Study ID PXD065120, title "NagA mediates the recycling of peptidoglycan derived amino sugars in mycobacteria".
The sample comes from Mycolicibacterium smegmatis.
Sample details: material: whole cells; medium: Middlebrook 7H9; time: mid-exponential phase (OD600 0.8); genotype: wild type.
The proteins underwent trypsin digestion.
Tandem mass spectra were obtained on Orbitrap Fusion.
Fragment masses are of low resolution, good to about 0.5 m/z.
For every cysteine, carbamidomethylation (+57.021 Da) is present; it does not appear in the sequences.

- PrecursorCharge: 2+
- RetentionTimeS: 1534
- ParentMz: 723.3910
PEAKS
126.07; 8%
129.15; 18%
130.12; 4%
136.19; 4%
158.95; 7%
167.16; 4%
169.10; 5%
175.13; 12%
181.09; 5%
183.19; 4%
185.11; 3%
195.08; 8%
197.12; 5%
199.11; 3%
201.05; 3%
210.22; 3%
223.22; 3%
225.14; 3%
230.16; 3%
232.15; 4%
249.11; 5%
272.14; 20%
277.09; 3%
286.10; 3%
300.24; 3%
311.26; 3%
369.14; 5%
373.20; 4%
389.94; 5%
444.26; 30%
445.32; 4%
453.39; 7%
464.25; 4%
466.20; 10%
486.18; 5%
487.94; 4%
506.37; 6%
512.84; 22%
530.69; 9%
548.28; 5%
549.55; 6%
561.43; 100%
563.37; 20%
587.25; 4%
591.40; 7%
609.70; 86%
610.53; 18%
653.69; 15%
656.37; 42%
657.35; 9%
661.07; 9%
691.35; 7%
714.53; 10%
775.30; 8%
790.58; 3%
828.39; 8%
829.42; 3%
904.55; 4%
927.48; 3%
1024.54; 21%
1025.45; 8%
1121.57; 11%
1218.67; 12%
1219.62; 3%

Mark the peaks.
y1 175.13
b2-H2O 210.22
y3 373.20
y4 444.26
y4 iso1 445.32
y9++ 464.25
y10++ 512.84
y11++ 561.43
y12++ 609.70
y6 656.37
y6 iso1 657.35
precursor-H2O++ 714.53
b8 790.58
y8 828.39
y8 iso1 829.42
y9 927.48
y10 1024.54
y10 iso1 1025.45
y11 1121.57
y12 1218.67
y12 iso1 1219.62

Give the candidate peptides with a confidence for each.
- KVPPPVGDPDAPTR [almost certain, 99%]

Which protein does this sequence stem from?
Elongation factor 4 (lepA, I7G5I5), residues 234 to 247.

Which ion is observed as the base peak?
The identity of the m/z 561.43 peak is y11++: the last 11 residues (PPVGDPDAPTR), charge 2+.

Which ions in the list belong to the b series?
b8.

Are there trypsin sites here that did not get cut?
Cleavage did not occur after K1; the total is 1.